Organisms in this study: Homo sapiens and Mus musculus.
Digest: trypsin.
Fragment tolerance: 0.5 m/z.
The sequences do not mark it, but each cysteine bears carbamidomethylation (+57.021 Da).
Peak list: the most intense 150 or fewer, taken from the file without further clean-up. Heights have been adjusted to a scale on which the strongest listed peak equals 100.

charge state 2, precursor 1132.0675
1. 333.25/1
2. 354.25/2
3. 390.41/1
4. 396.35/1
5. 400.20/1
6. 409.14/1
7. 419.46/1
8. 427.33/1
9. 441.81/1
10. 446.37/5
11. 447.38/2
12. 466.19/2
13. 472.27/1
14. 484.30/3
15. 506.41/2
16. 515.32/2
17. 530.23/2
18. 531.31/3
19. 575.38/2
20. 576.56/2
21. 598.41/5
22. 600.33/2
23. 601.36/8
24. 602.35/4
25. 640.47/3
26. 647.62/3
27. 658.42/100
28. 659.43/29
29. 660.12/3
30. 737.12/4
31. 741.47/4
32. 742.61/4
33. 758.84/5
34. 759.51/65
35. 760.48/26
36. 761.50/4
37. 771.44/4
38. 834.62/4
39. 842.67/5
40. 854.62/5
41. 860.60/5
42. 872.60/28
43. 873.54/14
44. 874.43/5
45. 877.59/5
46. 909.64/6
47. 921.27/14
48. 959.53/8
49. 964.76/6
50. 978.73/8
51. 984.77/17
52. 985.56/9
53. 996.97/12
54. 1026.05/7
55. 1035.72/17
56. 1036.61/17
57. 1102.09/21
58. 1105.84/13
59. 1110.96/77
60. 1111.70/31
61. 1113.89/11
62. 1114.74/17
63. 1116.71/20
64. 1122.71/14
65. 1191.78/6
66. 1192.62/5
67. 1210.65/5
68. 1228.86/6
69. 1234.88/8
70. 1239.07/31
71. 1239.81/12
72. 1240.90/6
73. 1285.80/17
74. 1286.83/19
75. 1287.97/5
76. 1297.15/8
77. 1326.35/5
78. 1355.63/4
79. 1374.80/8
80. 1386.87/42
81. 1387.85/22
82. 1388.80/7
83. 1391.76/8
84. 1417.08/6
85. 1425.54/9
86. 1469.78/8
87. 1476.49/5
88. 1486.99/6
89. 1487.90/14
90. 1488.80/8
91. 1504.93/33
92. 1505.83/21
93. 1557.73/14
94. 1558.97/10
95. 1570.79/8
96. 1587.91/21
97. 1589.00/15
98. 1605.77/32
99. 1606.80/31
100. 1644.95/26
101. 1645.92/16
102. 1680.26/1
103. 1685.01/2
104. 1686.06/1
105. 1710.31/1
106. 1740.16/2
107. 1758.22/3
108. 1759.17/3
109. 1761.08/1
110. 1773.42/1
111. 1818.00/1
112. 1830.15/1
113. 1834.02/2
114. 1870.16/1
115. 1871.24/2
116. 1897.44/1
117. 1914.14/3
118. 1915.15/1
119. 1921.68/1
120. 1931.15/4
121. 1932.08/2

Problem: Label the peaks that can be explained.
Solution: y3 +LWK at 446.37 | y5 +PD at 658.42 | y6 +T at 759.51 | y7 +L at 872.60 | y8 +Y at 1035.72 | y9 +S at 1122.71 | y10 +Y at 1285.80 | y11 +T at 1386.87 | y12 +K(carb) at 1557.73 | y13 +S at 1644.95 | y14 +I at 1758.22 | b8 at 877.59 | b9 +T at 978.73 | b11 +YS at 1228.86 | b12 +Y at 1391.76 | b13 +L at 1504.93 | b14 +T at 1605.77 | b16 +PD at 1818.00 | b17 +L at 1931.15 | y5-H2O at 640.47 | y6-H2O at 741.47 | y6-NH3 at 742.61 | y7-H2O at 854.62 | y14-H2O at 1740.16 | b6-H2O at 601.36 | b8-NH3 at 860.60 | b11-H2O at 1210.65 | b12-NH3 at 1374.80 | b13-H2O at 1486.99 | b13-NH3 at 1487.90 | b14-H2O at 1587.91 | b17-NH3 at 1914.14 | b6-H2O iso1 at 602.35 | y5 iso1 at 659.43 | y6 iso1 at 760.48 | y7 iso1 at 873.54 | y11 iso1 at 1387.85 | b13-NH3 iso1 at 1488.80 | b13 iso1 at 1505.83 | b14-H2O iso1 at 1589.00 | b14 iso1 at 1606.80 | y13 iso1 at 1645.92 | y14 iso1 at 1759.17 | b17-NH3 iso1 at 1915.15 | b17 iso1 at 1932.08

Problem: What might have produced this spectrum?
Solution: ATFDAISK(carb)TYSYLTPDLWK
Confidence: 90%
Alternatives: none

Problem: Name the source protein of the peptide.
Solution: Small ribosomal subunit protein uS5 (RPS2, P15880, Homo sapiens), residues 239 to 257 (shared; other genes: 1).

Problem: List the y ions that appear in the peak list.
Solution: y3, y5, y6, y7, y8, y9, y10, y11, y12, y13 and y14.